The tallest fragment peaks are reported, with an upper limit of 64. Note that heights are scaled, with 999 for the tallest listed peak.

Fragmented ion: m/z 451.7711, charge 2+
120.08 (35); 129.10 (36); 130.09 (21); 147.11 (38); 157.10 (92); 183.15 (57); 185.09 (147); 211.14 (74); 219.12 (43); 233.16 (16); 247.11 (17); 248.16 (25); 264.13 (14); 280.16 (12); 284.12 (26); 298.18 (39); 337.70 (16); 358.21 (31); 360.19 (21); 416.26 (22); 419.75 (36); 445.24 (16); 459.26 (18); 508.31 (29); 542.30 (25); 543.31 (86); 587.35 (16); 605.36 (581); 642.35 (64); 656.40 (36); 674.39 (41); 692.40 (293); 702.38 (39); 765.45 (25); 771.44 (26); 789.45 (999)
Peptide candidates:
  IPSPIFTK	near certain, 99%
Mods: none
Chemical formula: C44H71N9O11
Monoisotopic mass: 901.5273 Da
Intensity explained: 86%
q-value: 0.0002
Order taken from the database: P4-I5
Marked peaks:
- F immonium, 120.08
- y(1)-H2O, 129.10
- y(1)-NH3, 130.09
- y(1), 147.11
- int. PS-CO, 157.10
- a(2), 183.15
- int. PS, 185.09
- b(2), 211.14
- y(2), 248.16
- b(3)-H2O, 280.16
- b(3), 298.18
- y(6)-H2O++, 337.70
- int. PIF, 358.21
- int. SPIF, 445.24
- int. PIFT, 459.26
- b(5), 508.31
- int. PSPIF, 542.30
- y(5)-H2O, 587.35
- y(5), 605.36
- y(6)-H2O, 674.39
- y(6), 692.40
- y(7)-H2O, 771.44
- y(7), 789.45

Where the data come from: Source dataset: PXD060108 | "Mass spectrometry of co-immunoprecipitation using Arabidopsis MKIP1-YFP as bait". Organism(s): Arabidopsis thaliana. Protease for the digest: trypsin. The experiment used Q Exactive as its mass spectrometer. Processing: isotope clusters collapsed and converted to charge 1; other peaks left as measured.